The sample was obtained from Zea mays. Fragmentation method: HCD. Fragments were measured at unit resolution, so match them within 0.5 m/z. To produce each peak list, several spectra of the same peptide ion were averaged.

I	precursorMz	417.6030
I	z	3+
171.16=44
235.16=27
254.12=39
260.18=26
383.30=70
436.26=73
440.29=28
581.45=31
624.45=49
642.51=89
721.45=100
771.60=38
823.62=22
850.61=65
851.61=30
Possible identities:
#1 ILRPEGAIIIR 0.90
Modifications: none; Elemental formula: C57H103N17O14; Monoisotopic mass: 1249.7870 Da; Backbone bonds with an ion: 4 of 10; Residues the ladder does not order: I1-R3, G6-I8, I9-R11
Peaks accounted for:
642.51: y6
383.30: b3
850.61: b8
771.60: y7
851.61: b8 M+1